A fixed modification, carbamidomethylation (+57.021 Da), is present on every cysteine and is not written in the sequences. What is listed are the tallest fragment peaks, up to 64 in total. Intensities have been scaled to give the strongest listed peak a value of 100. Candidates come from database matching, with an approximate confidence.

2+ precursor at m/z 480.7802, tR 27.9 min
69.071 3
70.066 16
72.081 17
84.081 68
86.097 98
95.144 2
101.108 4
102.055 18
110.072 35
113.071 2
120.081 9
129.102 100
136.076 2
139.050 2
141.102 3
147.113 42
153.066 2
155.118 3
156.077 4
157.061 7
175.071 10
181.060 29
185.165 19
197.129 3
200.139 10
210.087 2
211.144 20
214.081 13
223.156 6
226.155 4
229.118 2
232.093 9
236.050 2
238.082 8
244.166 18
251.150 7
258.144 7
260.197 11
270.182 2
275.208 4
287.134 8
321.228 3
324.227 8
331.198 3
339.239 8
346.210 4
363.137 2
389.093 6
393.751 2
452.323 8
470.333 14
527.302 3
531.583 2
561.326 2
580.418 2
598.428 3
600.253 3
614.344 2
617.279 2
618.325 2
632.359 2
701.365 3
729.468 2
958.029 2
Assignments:
147.113 → y1
260.197 → y2
470.333 → y4
598.428 → y5
729.468 → y6
393.751 → y7++
175.071 → b2
232.093 → b3
363.137 → b4
701.365 → b7
129.102 → y1-H2O
452.323 → y4-H2O
157.061 → b2-H2O
214.081 → b3-H2O
324.227 → internal PII
339.239 → internal KPI
70.066 → imm. P
84.081 → imm. K-NH3
86.097 → imm. L/I
101.108 → imm. K
Peptide matches: {"SSGMKPIIK": 0.99}
Mods: none; Elemental formula: C42H77N11O12S; Theoretical neutral mass: 959.5474 Da; Backbone bonds with an ion: 6 of 8; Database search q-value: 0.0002; Source protein: Polyol phosphate phosphatase PYP1 (PYP1, P53981); Residues: 98-106; Neutral mass: 959.546 Da; Cleavage: one end was not made by the enzyme

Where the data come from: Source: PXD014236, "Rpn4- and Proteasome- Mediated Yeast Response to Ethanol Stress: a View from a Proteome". Species sampled: Saccharomyces cerevisiae. The proteins were cleaved with trypsin. Data were collected on Q Exactive HF.